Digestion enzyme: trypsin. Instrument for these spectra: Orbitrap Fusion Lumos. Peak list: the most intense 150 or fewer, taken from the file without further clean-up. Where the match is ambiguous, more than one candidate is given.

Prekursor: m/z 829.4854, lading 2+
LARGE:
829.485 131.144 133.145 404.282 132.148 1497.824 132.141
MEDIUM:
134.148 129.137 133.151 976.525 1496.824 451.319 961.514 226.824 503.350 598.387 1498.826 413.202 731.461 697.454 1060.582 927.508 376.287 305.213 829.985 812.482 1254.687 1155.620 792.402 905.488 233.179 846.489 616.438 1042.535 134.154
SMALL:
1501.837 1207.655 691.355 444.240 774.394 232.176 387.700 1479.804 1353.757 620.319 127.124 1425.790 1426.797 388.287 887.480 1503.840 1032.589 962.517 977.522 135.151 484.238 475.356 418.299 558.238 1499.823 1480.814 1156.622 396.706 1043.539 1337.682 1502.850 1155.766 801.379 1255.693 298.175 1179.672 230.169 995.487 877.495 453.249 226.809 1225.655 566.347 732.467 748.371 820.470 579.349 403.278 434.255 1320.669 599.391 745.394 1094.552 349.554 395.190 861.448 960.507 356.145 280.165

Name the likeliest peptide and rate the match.
(+304.21)-VVLDDDVFK(+304.21) [0.99]

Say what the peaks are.
829.49 [p^2] | 131.14 [reporter] | 133.15 [reporter] | 404.28 [b1] | 132.15 [reporter] | 132.14 [reporter] | 134.15 [reporter] | 129.14 [reporter] | 133.15 [reporter] | 451.32 [y1] | 961.51 [b6] | 503.35 [b2] | 598.39 [y2] | 731.46 [b4] | 697.45 [y3] | 1060.58 [b7] | 927.51 [y5] | 376.29 [a1] | 305.21 [intact tag] | 829.99 [p^2 isotope] | 812.48 [y4] | 1254.69 [y8] | 1155.62 [y7] | 846.49 [b5] | 616.44 [b3] | 1042.54 [y6] | 134.15 [reporter] | 1207.66 [b8] | 127.12 [reporter] | 1032.59 [a7] | 962.52 [b6 isotope] | 135.15 [reporter] | 475.36 [a2] | 1156.62 [y7 isotope] | 1043.54 [y6 isotope] | 1255.69 [y8 isotope] | 732.47 [b4 isotope] | 599.39 [y2 isotope]

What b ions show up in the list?
b1, b2, b3, b4, b5, b6, b7 and b8.

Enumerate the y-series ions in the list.
y1, y2, y3, y4, y5, y6, y7 and y8.

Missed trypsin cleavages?
There are none.

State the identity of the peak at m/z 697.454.
At m/z 697.454: y3, corresponding to the last 3 residues (VFK), charge 1+.